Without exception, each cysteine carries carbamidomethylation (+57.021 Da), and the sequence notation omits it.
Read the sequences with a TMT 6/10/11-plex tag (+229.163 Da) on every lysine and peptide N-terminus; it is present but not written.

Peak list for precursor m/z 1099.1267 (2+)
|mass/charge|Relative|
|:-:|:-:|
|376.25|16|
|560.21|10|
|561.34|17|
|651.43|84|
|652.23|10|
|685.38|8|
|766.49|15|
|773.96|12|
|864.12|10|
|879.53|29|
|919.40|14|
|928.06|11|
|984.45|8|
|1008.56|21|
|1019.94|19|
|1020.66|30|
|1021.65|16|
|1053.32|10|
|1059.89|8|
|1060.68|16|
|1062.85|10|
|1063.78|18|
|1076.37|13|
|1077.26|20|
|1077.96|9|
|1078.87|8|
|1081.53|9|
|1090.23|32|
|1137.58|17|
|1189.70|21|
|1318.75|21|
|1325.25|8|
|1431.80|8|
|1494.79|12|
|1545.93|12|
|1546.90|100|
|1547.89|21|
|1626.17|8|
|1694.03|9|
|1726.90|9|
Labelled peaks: 376.25 -> y1 +K | 651.43 -> y3 +FQ | 766.49 -> y4 +D | 879.53 -> y5 +L | 1008.56 -> y6 +E | 1137.58 -> y7 +E | 1494.79 -> y8 +K | 1726.90 -> y10 +TM | 864.12 -> y10 2+ | 928.06 -> y11 2+ +Q | 1060.68 -> b5 | 1189.70 -> b6 +E | 1318.75 -> b7 +E | 1431.80 -> b8 +L | 1546.90 -> b9 +D | 773.96 -> b9 2+ | 1694.03 -> b10 +F | 685.38 -> b4-H2O | 1090.23 -> parent-H2O 2+ | 652.23 -> y3 isotope | 1547.89 -> b9 isotope
First choice: LQTMKEELDFQK
Conf.: 99%
Mods: only the fixed ones
Chemical formula: C90[13C]12H168N19[15N]3O28S
Theoretical neutral mass: 2196.2433 Da
Mass error: -2.0 ppm
Share of listed intensity explained: 66%
Cleavages seen: 10 of 11
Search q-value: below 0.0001

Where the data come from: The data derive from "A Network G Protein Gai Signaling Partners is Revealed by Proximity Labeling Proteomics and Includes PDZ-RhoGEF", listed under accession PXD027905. Source organism: Homo sapiens. Digested with trypsin. Run on Orbitrap Fusion, fragmented with CID. Fragments were measured at unit resolution, so match them within 0.5 m/z.